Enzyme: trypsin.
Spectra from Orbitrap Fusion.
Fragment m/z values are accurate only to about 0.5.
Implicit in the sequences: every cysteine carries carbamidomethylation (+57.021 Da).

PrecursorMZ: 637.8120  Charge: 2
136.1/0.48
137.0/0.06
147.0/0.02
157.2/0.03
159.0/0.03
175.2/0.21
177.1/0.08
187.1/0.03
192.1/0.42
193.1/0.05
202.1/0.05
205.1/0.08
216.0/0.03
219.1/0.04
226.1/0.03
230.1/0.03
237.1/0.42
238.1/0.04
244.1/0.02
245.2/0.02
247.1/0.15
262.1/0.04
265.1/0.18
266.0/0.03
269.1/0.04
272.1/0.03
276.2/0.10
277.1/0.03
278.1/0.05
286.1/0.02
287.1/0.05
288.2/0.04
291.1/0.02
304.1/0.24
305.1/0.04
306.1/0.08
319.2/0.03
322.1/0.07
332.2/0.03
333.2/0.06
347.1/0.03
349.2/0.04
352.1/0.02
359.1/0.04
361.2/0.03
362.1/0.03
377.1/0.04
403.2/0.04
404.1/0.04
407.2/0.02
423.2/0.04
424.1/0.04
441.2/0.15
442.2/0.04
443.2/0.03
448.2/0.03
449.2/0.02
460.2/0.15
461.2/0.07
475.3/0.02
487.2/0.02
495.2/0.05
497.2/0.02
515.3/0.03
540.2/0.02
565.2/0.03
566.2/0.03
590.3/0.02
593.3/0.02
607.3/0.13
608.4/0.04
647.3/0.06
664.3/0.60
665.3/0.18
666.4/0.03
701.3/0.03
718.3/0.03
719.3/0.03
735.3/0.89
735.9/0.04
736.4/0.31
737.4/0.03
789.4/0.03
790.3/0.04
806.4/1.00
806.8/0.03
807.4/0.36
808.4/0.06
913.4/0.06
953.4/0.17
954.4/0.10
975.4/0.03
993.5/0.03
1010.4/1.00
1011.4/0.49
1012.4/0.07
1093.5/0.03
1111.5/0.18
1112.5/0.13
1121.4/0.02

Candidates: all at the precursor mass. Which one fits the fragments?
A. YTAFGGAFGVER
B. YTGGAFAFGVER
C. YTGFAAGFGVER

Answer C: YTGFAAGFGVER.

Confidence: 99%
Fragment ions: 175.2 y1, 237.1 a2, 247.1 b2-H2O, 265.1 b2, 287.1 y2-NH3, 304.1 y2 or b3-H2O, 322.1 b3, 403.2 y3, 441.2 a4, 460.2 y4, 540.2 b5, 590.3 y5-NH3, 593.3 b6-H2O, 607.3 y5, 608.4 y5 iso1, 647.3 y6-NH3, 664.3 y6, 665.3 y6 iso1, 718.3 y7-NH3, 735.3 y7, 789.4 y8-NH3, 806.4 y8, 953.4 y9, 954.4 y9 iso1, 993.5 y10-NH3, 1010.4 y10, 1011.4 y10 iso1, 1093.5 y11-H2O, 1111.5 y11, 1112.5 y11 iso1